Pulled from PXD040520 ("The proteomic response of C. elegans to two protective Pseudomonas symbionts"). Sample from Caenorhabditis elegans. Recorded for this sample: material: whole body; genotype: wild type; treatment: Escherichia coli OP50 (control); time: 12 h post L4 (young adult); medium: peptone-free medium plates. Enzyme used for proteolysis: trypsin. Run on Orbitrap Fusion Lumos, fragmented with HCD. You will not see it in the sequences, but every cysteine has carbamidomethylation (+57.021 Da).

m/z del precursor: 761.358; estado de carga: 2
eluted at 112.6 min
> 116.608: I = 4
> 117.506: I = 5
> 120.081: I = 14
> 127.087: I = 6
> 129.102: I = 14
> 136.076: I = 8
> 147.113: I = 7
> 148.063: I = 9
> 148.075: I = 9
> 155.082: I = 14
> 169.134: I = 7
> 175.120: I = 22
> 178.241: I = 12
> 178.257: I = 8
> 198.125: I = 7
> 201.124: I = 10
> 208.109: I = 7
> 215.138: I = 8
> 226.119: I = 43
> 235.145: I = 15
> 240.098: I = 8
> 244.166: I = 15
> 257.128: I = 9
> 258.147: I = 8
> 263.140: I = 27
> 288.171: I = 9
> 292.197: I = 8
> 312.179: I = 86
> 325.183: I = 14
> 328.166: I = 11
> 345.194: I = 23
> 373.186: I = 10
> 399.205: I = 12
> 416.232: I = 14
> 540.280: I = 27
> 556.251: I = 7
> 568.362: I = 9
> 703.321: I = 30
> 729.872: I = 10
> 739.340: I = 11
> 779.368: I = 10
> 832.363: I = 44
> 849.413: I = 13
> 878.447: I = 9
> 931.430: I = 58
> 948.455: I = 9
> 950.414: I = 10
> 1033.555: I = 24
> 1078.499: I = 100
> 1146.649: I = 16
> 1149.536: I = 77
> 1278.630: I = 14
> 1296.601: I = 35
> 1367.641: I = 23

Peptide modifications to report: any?
None.

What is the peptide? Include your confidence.
GPAFAFVEFEDHR
Probability correct: 0.99
Not ruled out: none close

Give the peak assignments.
immonium F 120.081
a2 127.087
b2 155.082
y1 175.120
a3 198.125
b3-18 208.109
b3 226.119
y2 312.179
a4 345.194
b4 373.186
y4 556.251
y5 703.321
y6 832.363
y7 931.430
y8 1078.499
y9 1149.536
y10 1296.601
y11 1367.641

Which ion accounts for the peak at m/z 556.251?
Ion y4 is the peak at m/z 556.251: the last 4 residues (EDHR), charge 1+.